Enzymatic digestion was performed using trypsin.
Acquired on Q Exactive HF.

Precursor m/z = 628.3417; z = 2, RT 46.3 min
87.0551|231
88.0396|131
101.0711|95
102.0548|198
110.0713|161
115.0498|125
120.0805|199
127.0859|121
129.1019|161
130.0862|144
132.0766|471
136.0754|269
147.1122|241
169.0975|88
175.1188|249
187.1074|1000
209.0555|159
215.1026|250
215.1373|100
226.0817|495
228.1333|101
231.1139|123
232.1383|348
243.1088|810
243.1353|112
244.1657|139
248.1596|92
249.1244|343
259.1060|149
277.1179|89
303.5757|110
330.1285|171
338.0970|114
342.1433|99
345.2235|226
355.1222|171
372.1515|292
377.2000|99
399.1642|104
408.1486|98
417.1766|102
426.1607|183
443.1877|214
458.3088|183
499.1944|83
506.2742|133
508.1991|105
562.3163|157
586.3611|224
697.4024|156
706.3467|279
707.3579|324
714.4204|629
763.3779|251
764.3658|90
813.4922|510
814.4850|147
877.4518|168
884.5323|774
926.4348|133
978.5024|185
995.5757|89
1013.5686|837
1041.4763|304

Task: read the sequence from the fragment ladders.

The neutral mass of the precursor (m/z 628.3417, 2+) is 1254.669 Da.

y-ion ladder, read starting at the C-terminus, from H2O plus a proton (19.018):
y1 175.1188: +156.1010 = R
y2 232.1383: +57.0195 = G
y3 345.2235: +113.0852 = L/I
y4 458.3088: +113.0853 = L/I
y5 586.3611: +128.0523 = Q
y6 714.4204: +128.0593 = Q
y7 813.4922: +99.0718 = V
y8 884.5323: +71.0401 = A
y9 1013.5686: +129.0363 = E
From the last y ion to the whole peptide (MH+): 242.11 = maybe E + L/I, or N + Q; order not shown

The b-ion series, read from the N-terminus, with a start of 1.007 (one proton):
b2 243.1088: +242.1015 = maybe N + Q; order not shown
b3 372.1515: +129.0427 = E
b4 443.1877: +71.0362 = A

Sequence with mass gaps: <gap 242.1015>EAVQQLLGR. L = Leu or Ile.

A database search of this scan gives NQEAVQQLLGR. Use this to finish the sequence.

242.1015 Da is NQ, whose residues add up to 242.102.
Total: 1254.668 Da calculated, 1254.669 Da from the precursor.

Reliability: almost certain
Matched peaks: 87.0551 [a1+], 101.0711 [Q immonium], 102.0548 [E immonium], 175.1188 [y1+], 226.0817 [b2-NH3+], 228.1333 [internal-VQ], 232.1383 [y2+], 243.1088 [b2+], 345.2235 [y3+], 355.1222 [b3-NH3+], 372.1515 [b3+], 426.1607 [b4-NH3+], 443.1877 [b4+], 458.3088 [y4+], 562.3163 [y10-H2O++], 586.3611 [y5+], 697.4024 [y6-NH3+], 714.4204 [y6+], 813.4922 [y7+], 884.5323 [y8+], 995.5757 [y9-H2O+], 1013.5686 [y9+]